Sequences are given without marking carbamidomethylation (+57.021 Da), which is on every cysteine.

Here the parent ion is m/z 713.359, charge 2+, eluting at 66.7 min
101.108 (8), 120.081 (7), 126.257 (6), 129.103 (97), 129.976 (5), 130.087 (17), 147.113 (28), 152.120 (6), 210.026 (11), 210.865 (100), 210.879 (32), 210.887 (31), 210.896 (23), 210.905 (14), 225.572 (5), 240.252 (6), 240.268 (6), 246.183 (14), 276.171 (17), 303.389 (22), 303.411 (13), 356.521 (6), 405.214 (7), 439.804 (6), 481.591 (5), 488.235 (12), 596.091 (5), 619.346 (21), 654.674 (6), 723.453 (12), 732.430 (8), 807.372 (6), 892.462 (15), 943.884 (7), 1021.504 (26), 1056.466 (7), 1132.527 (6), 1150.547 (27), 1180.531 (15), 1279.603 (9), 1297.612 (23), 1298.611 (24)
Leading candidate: KFEECISQSAVK (prob. 0.99)
Explained intensity: 52%; Cleavages seen: 8 of 11; Measured neutral mass: 1424.703 Da
Peak identities: y1 (147.11), y2 (246.18), y6 (619.35), y7 (732.43), y8 (892.46), y9 (1021.50), y10 (1150.55), y11 (1297.61), b2 (276.17), b3 (405.21), b6 (807.37), b10 (1180.53), b11 (1279.60), y1-18 (129.10), y1-17 (130.09), y10-18 (1132.53), a1 (101.11), Imm-F (120.08), y11 isotope (1298.61)

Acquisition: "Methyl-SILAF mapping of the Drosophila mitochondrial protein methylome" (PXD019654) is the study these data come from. The sample originates from Drosophila melanogaster. Larvae grown on holidic food with light or isotope-labelled serine; total larval proteins reduced, alkylated, trypsin-digested, desalted on C18; LC-MS/MS on Q Exactive HF. Digest: trypsin. The fragmentation method was HCD.